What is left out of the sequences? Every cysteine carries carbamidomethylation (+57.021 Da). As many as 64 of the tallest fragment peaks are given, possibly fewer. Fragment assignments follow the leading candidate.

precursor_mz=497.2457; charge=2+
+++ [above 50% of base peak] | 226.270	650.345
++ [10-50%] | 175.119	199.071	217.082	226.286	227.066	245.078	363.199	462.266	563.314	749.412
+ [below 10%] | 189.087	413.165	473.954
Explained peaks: y1 +R at 175.119, y3 +TS at 363.199, y4 +V at 462.266, y5 +T at 563.314, y6 +S at 650.345, y7 +V at 749.412, b2 +ED at 245.078, b2-H2O at 227.066, b4-H2O at 413.165, a2 at 217.082, int ST at 189.087
Plausible peptides:
* EDVSTVTSR, 0.99
Molecular formula: C39H68N12O18; Precursor mass error: -0.6 ppm; Share of listed intensity explained: 65%; Bonds covered: 6 of 8; From protein: Uncharacterized protein (CHLRE_04g213251v5, A0A2K3DTW6); Protein positions: 118-126

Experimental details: Species listed for the study: Synechocystis sp. PCC 6803 and Chlamydomonas reinhardtii. Conditions of this sample: extract: co-immunoprecipitation eluate, in-gel trypsin digest. Protease for the digest: trypsin. The fragmentation method was HCD.